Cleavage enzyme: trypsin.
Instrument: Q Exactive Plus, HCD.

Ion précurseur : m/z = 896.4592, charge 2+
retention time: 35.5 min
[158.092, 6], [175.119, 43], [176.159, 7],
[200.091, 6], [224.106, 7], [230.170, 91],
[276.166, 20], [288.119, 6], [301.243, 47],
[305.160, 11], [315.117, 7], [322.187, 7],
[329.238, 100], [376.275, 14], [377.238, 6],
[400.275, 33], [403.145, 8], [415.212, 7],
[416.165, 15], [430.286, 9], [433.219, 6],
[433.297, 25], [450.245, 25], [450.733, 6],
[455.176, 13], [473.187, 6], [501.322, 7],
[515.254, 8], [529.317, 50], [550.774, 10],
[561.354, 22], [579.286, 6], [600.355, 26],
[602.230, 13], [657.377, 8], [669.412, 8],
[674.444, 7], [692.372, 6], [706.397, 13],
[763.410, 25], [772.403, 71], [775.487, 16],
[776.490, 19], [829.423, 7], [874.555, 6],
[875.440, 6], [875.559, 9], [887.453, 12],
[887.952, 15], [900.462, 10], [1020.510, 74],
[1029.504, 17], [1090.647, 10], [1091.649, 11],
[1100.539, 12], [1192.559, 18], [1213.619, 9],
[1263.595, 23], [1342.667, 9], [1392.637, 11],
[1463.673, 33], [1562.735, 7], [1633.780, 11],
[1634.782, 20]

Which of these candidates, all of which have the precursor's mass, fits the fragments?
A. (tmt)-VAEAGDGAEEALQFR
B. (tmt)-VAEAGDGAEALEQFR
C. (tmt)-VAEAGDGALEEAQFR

Candidate B, (tmt)-VAEAGDGAEALEQFR. In terms of matched b and y ions, the counts are 19 for A, 23 for B and 17 for C.

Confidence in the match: high, 99%
Peak assignments: 158.092 y1-17 | 175.119 y1 | 230.170 tag ion | 301.243 a1 | 305.160 y2-17 | 322.187 y2 | 329.238 b1 | 400.275 b2 | 433.219 y3-17 | 450.245 y3 | 501.322 a3 | 529.317 b3 | 579.286 y4 | 600.355 b4 | 657.377 b5 | 692.372 y5 | 763.410 y6 | 772.403 b6 | 829.423 b7 | 887.453 precursor-18^2 | 887.952 precursor-18^2 iso1 | 900.462 b8 | 1020.510 y9 | 1029.504 b9 | 1100.539 b10 | 1192.559 y11 | 1213.619 b11 | 1263.595 y12 | 1342.667 b12 | 1392.637 y13 | 1463.673 y14